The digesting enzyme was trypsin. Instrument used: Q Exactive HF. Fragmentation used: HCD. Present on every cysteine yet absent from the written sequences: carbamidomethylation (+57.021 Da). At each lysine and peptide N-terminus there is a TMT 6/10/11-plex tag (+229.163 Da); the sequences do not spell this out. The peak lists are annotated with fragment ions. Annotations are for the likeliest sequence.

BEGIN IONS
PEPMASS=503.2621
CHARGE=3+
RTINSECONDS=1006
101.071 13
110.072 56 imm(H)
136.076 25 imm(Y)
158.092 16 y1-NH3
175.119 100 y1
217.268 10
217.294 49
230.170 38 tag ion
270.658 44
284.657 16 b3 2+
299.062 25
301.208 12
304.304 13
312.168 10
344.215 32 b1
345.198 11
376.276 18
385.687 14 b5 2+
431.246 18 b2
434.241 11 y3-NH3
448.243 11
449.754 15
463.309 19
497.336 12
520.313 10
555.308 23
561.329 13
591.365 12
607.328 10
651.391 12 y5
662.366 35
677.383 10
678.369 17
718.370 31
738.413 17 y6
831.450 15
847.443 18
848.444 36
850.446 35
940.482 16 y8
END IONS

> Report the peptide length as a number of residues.
11 residues.

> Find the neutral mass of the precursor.
Evaluating 3 × (m/z − 1.00728) gives 1506.764 Da.

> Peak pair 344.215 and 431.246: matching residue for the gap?
That is a gap of 87.031, so it matches serine (S) (residue mass 87.032).

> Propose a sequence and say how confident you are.
NSHSDSSIYIR [confident, 99%]

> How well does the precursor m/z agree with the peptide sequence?
Expected m/z 503.2616; deviation +1.0 ppm.

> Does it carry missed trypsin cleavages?
Missed sites: 0.